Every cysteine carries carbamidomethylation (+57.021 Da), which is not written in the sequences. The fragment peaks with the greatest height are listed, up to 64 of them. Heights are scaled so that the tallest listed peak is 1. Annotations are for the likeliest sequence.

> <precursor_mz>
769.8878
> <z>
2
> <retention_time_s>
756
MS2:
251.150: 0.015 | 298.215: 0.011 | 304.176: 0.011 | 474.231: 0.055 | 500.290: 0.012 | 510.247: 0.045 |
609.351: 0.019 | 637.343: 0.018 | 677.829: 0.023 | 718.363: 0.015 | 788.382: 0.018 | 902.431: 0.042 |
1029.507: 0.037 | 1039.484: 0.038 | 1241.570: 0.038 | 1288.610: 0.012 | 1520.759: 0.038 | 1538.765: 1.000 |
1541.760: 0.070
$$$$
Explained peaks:
m/z 298.215: b3
m/z 474.231: y4
m/z 500.290: b5
m/z 609.351: a6
m/z 637.343: b6
m/z 677.829: y13²⁺
m/z 788.382: y8
m/z 902.431: y9
m/z 1039.484: y10
m/z 1241.570: y12
m/z 1538.765: precursor
Ranking:
  ALIAMHNASGVPSDR (0.90)
Calculated mass: 1537.7671 Da | Bond coverage: 6 of 14 | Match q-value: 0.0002 | Source protein: Malate dehydrogenase (mdh, B2UKY5) | Species: Akkermansia muciniphila | Peptide ends: one end was not made by the enzyme | Stretches of unproven order: A1-L2, A4-M5, A8-V11, P12-R15

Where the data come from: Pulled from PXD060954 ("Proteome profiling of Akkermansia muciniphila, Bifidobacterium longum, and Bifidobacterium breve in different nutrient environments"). The biological material was derived from Akkermansia muciniphila ATCC BAA-835. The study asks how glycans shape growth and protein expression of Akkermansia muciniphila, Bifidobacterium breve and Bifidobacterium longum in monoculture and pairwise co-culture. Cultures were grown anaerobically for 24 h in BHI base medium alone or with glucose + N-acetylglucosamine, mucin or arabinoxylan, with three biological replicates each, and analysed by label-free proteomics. Sample conditions: strain: ATCC BAA-835; treatment: monoculture; medium: BHI base medium; material: cell pellet; time: 24 h. The proteins were cleaved with trypsin. The instrument in this experiment was timsTOF Pro.